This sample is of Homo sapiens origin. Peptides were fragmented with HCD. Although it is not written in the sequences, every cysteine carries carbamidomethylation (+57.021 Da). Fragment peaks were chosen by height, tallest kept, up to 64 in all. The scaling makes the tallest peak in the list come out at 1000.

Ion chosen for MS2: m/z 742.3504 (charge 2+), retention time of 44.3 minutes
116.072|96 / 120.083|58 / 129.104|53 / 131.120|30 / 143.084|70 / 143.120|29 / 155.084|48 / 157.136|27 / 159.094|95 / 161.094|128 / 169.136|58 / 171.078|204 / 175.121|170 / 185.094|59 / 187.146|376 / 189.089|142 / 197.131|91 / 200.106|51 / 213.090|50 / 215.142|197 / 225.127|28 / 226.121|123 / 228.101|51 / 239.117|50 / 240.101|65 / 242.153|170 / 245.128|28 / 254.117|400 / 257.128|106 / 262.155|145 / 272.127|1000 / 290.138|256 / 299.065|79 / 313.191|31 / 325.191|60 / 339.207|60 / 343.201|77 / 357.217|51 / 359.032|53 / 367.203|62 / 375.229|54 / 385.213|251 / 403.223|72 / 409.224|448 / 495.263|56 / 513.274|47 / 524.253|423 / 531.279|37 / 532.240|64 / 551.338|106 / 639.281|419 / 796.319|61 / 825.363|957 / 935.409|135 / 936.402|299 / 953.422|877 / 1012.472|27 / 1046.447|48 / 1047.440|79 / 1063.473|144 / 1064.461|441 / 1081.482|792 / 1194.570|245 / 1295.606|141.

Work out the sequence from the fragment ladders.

The uncharged mass of the precursor at m/z 742.3504 (2+) is 1482.686 Da.

y series, C-terminal residue first, counted from water plus a proton (19.018):
y1 175.121: +156.103 = R
y2 262.155: +87.034 = S
y3 409.224: +147.069 = F
y4 524.253: +115.029 = D
y5 639.281: +115.028 = D
y6 825.363: +186.082 = W
y7 953.422: +128.059 = Q
y8 1081.482: +128.060 = Q
y9 1194.570: +113.088 = L/I
y10 1295.606: +101.036 = T
Remaining mass between the last y ion and MH+: 188.09 = a gap consistent with S + T

b series, read from the N-terminus, beginning at a proton (1.007):
b2 189.089: +188.082 = a gap consistent with G + M, or S + T
b3 290.138: +101.049 = T
b4 403.223: +113.085 = L/I
b5 531.279: +128.056 = Q

Combined: (188.082 Da)TLQQWDDFSR. These steps give only the mass of each gap. Leu and Ile weigh the same, so both are written L.

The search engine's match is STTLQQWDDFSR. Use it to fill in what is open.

188.082 = ST (calculated 188.080)
The peptide's calculated mass is 1482.674 Da.

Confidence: 0.99
Fragment assignments: b3-H2O (272.127) | y6 (825.363) | y7 (953.422) | y8 (1081.482) | y3 (409.224) | y8-NH3 (1064.461) | y4 (524.253) | y5 (639.281) | internal-TL-CO (187.146) | y7-NH3 (936.402) | b3 (290.138) | b4-H2O (385.213) | y9 (1194.570) | b2-H2O (171.078) | internal-TL (215.142) | y1 (175.121) | internal-LQ (242.153) | y2 (262.155) | y8-H2O (1063.473) | b2 (189.089) | y10 (1295.606) | y7-H2O (935.409) | a2 (161.094) | internal-QQ (257.128) | immonium W (159.094) | internal-TL-H2O (197.131) | internal-TLQ (343.201) | b4 (403.223) | y8-H2O²⁺ (532.240) | internal-TLQ-H2O (325.191) | immonium F (120.083) | a4 (375.229) | b5-H2O (513.274) | b5 (531.279) | y2-NH3 (245.128)